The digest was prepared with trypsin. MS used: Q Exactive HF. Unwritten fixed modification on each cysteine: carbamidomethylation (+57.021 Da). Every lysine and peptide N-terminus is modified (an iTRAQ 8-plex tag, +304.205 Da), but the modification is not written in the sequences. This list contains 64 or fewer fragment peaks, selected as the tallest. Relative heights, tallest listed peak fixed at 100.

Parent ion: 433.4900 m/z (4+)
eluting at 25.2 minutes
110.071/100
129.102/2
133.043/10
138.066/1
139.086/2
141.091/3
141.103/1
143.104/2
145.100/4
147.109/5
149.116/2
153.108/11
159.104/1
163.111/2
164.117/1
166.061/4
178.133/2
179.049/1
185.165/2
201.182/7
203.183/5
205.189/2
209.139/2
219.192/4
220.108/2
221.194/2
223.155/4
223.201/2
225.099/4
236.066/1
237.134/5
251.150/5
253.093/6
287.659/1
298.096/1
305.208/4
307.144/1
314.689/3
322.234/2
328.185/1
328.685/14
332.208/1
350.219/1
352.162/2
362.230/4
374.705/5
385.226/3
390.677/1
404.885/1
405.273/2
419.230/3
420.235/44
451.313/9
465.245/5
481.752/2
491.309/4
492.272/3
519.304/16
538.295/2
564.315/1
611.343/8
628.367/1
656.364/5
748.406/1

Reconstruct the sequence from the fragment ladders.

For precursor m/z 433.4900 and charge 4+: neutral mass 1729.931 Da.

y ions in order from the C-terminus, measured from water plus a proton (19.018):
y1 451.313: +432.295 = K(+304.21)
y2 611.343: +160.030 = C(+57.02)
y3 748.406: +137.063 = H
From the last y ion up to MH+: 982.53 = a stretch that the mass alone does not identify

b ladder as read from the N-terminus, with a proton (1.007) as the base:
b1 420.235: +419.228 = D with the terminal +304.21
b2 519.304: +99.069 = V
b3 656.364: +137.060 = H

From b 656.364, y 748.406 and the neutral mass: 327.18 = a stretch that the mass alone does not identify

Combined: DVH[gap 327.18]HCK. These steps give only the mass of each gap.

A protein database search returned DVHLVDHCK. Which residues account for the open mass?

The gap of 327.18 is LVD, calculated 327.179.
Total: 1729.939 Da calculated, 1729.931 Da from the precursor.

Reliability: confident, 99%
Fragment matches:
m/z 110.071: imm. H
m/z 133.043: imm. C(cam)
m/z 209.139: int. VH-CO
m/z 223.155: int. HL-CO
m/z 225.099: int. DH-CO
m/z 237.134: int. VH
m/z 251.150: int. HL
m/z 253.093: int. DH
m/z 298.096: int. HC
m/z 305.208: whole tag
m/z 328.185: int. LVD
m/z 328.685: b3++
m/z 374.705: y3++
m/z 385.226: b4++
m/z 404.885: y7+++
m/z 420.235: b1
m/z 451.313: y1
m/z 465.245: int. HLVD
m/z 481.752: y5++
m/z 491.309: a2
m/z 492.272: b6++
m/z 519.304: b2
m/z 538.295: y6++
m/z 611.343: y2
m/z 628.367: a3
m/z 656.364: b3
m/z 748.406: y3